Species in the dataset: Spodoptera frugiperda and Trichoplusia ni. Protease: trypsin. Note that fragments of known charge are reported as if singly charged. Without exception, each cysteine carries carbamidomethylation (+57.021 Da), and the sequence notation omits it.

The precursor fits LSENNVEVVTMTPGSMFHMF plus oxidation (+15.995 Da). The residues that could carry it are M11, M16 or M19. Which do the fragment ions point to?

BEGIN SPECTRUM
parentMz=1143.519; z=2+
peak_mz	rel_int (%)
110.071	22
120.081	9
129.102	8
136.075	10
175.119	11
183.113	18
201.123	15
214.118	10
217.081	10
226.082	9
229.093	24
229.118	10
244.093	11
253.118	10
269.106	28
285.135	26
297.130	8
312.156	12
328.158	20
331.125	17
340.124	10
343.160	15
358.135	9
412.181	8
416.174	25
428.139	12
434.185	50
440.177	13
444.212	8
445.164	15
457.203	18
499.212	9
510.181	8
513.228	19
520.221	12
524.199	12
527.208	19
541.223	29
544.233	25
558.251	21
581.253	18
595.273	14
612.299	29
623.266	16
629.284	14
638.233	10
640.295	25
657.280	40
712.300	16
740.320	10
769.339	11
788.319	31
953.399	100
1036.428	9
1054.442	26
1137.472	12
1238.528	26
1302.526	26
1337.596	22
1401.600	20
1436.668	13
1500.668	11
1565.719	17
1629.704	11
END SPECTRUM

The ion evidence from y5+ at 712.300, y8+ at 953.399 and y9+ at 1054.442 matches a modified M11 and not a modification on M16. The signal assigned to y3+ at 434.185, y8+ at 953.399 and y9+ at 1054.442 is compatible with M11 and not with M19. The modification lies on M11, hence LSENNVEVVTM[Oxidation]TPGSMFHMF.

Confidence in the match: high
Fragment assignments: 110.071 [imm. H], 120.081 [imm. F], 183.113 [b2-H2O+], 201.123 [b2+], 214.118 [int. NV], 217.081 [int. SE], 226.082 [int. EN-H2O], 229.093 [int. NN], 229.118 [int. VE], 244.093 [int. EN], 269.106 [int. HM], 285.135 [int. FH], 297.130 [y2+], 312.156 [b3-H2O+], 328.158 [int. NNV], 331.125 [int. SEN], 340.124 [int. ENN-H2O], 343.160 [int. NVE], 358.135 [int. ENN], 416.174 [y3-H2O+], 434.185 [y3+], 444.212 [b4+], 445.164 [int. SENN], 457.203 [int. ENNV], 520.221 [int. PGSMF], 541.223 [b5-NH3+], 558.251 [b5+], 581.253 [y4+], 640.295 [b6-NH3+], 657.280 [int. PGSMFH], 712.300 [y5+], 769.339 [b7-NH3+], 953.399 [y8+], 1036.428 [y9-H2O+], 1054.442 [y9+], 1238.528 [y11-CH4SO+], 1302.526 [y11+], 1337.596 [y12-CH4SO+], 1401.600 [y12+], 1436.668 [y13-CH4SO+], 1500.668 [y13+], 1565.719 [y14-CH4SO+], 1629.704 [y14+]